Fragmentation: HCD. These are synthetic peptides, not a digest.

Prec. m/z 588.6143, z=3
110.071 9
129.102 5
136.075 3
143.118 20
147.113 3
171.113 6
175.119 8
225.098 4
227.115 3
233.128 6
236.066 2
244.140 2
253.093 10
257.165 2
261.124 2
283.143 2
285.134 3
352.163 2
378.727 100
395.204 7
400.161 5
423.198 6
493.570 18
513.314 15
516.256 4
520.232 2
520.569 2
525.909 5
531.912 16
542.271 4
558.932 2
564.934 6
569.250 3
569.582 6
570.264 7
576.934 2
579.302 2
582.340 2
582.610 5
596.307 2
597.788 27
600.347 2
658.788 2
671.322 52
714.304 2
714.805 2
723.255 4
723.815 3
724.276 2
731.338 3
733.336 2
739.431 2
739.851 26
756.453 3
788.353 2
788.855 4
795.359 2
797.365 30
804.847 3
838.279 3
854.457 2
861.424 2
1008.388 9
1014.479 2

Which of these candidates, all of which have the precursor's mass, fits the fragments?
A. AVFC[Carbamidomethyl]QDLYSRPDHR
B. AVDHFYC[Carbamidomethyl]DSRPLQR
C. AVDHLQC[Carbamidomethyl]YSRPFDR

AVDHFYC[Carbamidomethyl]DSRPLQR, labeled B. Matched b and y ion counts: 4 for A, 16 for B and 7 for C.

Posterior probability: 99%
Assignments: immonium H = 110.071 | immonium Y = 136.075 | a2 = 143.118 | b2 = 171.113 | y1 = 175.119 | int DH-28 = 225.098 | int SR = 244.140 | int DH = 253.093 | int HF = 285.134 | int VDH = 352.163 | y6^2+ = 378.727 | a4 = 395.204 | int DHF = 400.161 | b4 = 423.198 | y11^3+ = 493.570 | y4 = 513.314 | y8^2+ = 516.256 | y12^3+ = 531.912 | a5 = 542.271 | y13^3+ = 564.934 | b5 = 570.264 | p-18^3+ = 582.610 | y9^2+ = 597.788 | y10^2+ = 671.322 | b12^2+ = 731.338 | b6 = 733.336 | y11^2+ = 739.851 | y6 = 756.453 | y12-18^2+ = 788.353 | y12-17^2+ = 788.855 | b13^2+ = 795.359 | y12^2+ = 797.365 | b8 = 1008.388 | y8-17 = 1014.479